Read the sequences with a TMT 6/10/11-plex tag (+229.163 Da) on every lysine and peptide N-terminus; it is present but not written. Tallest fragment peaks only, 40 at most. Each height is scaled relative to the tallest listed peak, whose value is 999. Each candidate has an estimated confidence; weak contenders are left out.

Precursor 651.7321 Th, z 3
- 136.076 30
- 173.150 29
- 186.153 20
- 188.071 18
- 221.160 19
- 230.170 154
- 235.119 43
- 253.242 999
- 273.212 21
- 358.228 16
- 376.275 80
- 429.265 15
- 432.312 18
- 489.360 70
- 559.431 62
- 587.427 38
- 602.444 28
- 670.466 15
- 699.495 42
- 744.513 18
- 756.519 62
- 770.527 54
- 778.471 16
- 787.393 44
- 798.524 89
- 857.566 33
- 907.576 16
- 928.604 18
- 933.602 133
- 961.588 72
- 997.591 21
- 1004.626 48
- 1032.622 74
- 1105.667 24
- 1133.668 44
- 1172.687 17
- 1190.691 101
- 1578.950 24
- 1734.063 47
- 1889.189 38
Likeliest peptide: KM[Oxidation]QYATGPLLK (confidence 99%)
Mods: oxidation on M2
Chemical formula: C81[13C]12H156N17[15N]3O22S
Mass error: +0.4 ppm
Cleavages seen: 8 of 10
Taxon: Homo sapiens
Observed mass: 1952.174 Da
Specificity: one end was not made by the enzyme
Ions assigned:
- 136.076 30 imm. Y
- 173.150 29 n/a
- 186.153 20 n/a
- 188.071 18 n/a
- 221.160 19 n/a
- 230.170 154 whole tag
- 235.119 43 n/a
- 253.242 999 n/a
- 273.212 21 n/a
- 358.228 16 n/a
- 376.275 80 y1+
- 429.265 15 n/a
- 432.312 18 n/a
- 489.360 70 y2+
- 559.431 62 a1+
- 587.427 38 b1+
- 602.444 28 y3+
- 670.466 15 b2-CH4SO+
- 699.495 42 y4+
- 744.513 18 n/a
- 756.519 62 y5+
- 770.527 54 n/a
- 778.471 16 n/a
- 787.393 44 n/a
- 798.524 89 b3-CH4SO+
- 857.566 33 y6+
- 907.576 16 n/a
- 928.604 18 y7+
- 933.602 133 n/a
- 961.588 72 b4-CH4SO+
- 997.591 21 n/a
- 1004.626 48 n/a
- 1032.622 74 b5-CH4SO+
- 1105.667 24 n/a
- 1133.668 44 b6-CH4SO+
- 1172.687 17 n/a
- 1190.691 101 b7-CH4SO+
- 1578.950 24 n/a
- 1734.063 47 n/a
- 1889.189 38 n/a

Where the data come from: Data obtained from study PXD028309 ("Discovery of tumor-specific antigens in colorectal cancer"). In terms of species, the sample is from Homo sapiens. The study searches for MHC class I-presented tumor-specific antigens in colorectal cancer using a proteogenomic approach with personalized RNA-seq databases. Immunopeptidomes were profiled from colorectal cancer cell lines (four TMT-multiplexed technical replicates per line) and from patient tumors with matched normal adjacent tissue multiplexed in one run per patient. Recorded for this sample: material: colon tissue (tumor and matched normal adjacent tissue); clinical group: colorectal cancer patient; extract: MHC class I immunoprecipitation (W6/32); tmt channels: normal adjacent tissue (126) and tumor (127N). The peptides result from digestion with trypsin. For these measurements the instrument was Orbitrap Exploris 480.